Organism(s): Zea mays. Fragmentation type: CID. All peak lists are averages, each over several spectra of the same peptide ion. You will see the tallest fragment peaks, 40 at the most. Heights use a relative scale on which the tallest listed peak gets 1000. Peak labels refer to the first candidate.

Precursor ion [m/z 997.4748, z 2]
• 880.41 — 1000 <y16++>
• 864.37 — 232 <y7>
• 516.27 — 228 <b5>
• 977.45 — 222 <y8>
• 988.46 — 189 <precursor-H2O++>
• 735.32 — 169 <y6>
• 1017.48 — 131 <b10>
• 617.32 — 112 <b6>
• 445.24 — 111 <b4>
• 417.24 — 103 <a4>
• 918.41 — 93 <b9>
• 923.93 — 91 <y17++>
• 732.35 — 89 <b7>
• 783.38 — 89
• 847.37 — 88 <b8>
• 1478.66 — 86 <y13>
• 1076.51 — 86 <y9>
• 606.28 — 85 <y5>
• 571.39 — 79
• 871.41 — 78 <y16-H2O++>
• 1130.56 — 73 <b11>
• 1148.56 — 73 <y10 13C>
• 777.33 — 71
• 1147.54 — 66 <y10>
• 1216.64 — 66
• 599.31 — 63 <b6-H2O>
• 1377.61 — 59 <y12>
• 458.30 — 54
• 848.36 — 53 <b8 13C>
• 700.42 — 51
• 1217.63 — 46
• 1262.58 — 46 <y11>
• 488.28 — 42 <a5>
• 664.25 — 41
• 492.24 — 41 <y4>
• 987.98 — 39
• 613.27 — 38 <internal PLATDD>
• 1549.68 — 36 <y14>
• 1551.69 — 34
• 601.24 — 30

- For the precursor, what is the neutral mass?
  Taking the proton mass 1.00728 off the m/z and then multiplying by 2 gives 1992.935 Da.

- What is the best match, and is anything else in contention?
  FSPLATDDAVLEENDMVK
Reliability: very strong
Competing matches: none

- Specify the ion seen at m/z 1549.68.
  m/z 1549.68 is y14: the last 14 residues (ATDDAVLEENDMVK), charge 1+.

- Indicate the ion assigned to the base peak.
  It is y16++ at m/z 880.41: the last 16 residues (PLATDDAVLEENDMVK), charge 2+.

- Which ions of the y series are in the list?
  y4, y5, y6, y7, y8, y9, y10, y11, y12, y13, y14, y16 and y17.

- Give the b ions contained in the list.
  b4, b5, b6, b7, b8, b9, b10 and b11.